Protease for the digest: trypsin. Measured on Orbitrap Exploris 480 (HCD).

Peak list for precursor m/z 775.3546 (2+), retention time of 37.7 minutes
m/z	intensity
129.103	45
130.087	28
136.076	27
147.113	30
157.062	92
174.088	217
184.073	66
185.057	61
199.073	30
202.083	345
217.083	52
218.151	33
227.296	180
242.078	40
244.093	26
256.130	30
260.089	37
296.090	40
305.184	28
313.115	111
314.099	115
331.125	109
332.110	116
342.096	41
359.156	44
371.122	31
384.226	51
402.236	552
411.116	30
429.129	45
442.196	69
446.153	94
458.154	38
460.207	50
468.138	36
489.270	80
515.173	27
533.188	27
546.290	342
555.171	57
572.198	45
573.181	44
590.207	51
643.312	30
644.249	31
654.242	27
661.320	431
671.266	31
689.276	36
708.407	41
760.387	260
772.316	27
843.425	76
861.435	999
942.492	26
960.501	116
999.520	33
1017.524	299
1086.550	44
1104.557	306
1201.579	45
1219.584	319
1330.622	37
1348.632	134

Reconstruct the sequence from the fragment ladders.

The precursor ion at m/z 775.3546 carries charge 2+, so its neutral mass is 1548.695 Da.

Here is the y series, read from the C-terminus and starting from water plus a proton (19.018):
y1 147.113: +128.095 = K
y2 218.151: +71.038 = A
y3 305.184: +87.033 = S
y4 402.236: +97.052 = P
y5 489.270: +87.034 = S
y6 546.290: +57.020 = G
y7 661.320: +115.030 = D
y8 760.387: +99.067 = V
y9 861.435: +101.048 = T
y10 960.501: +99.066 = V
y11 1017.524: +57.023 = G
y12 1104.557: +87.033 = S
y13 1219.584: +115.027 = D
y14 1348.632: +129.048 = E
Subtracting the last y ion from MH+: 201.07 = tentatively N + S, order unknown

Reading from the N-terminal end, the b series starts at a proton (1.007):
b2 202.083: +201.076 = tentatively N + S, order unknown
b3 331.125: +129.042 = E
b4 446.153: +115.028 = D
b5 533.188: +87.035 = S
b6 590.207: +57.019 = G
b7 689.276: +99.069 = V

From these steps alone: <gap 201.076>EDSGVTVDGSPSAK.

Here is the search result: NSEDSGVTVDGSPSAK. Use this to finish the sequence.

NS weighs 201.075, for the gap of 201.076.
The whole peptide comes to 1548.690 Da, against 1548.695 measured.

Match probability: 0.99
Peak assignments:
* 129.103 = y_1-H2O
* 130.087 = y_1-NH3
* 147.113 = y_1
* 174.088 = a_2
* 184.073 = b_2-H2O
* 185.057 = b_2-NH3
* 199.073 = int SE-H2O
* 202.083 = b_2
* 217.083 = int SE
* 218.151 = y_2
* 242.078 = int DSG-H2O
* 256.130 = int PSA
* 260.089 = int DSG
* 305.184 = y_3
* 313.115 = b_3-H2O
* 314.099 = b_3-NH3
* 331.125 = b_3
* 332.110 = int SED
* 359.156 = int DSGV
* 384.226 = y_4-H2O
* 402.236 = y_4
* 429.129 = b_4-NH3
* 446.153 = b_4
* 489.270 = y_5
* 515.173 = b_5-H2O
* 533.188 = b_5
* 546.290 = y_6
* 572.198 = b_6-H2O
* 573.181 = b_6-NH3
* 590.207 = b_6
* 643.312 = y_7-H2O
* 661.320 = y_7
* 671.266 = b_7-H2O
* 689.276 = b_7
* 760.387 = y_8
* 772.316 = b_8-H2O
* 843.425 = y_9-H2O
* 861.435 = y_9
* 942.492 = y_10-H2O
* 960.501 = y_10
* 999.520 = y_11-H2O
* 1017.524 = y_11
* 1086.550 = y_12-H2O
* 1104.557 = y_12
* 1201.579 = y_13-H2O
* 1219.584 = y_13
* 1330.622 = y_14-H2O
* 1348.632 = y_14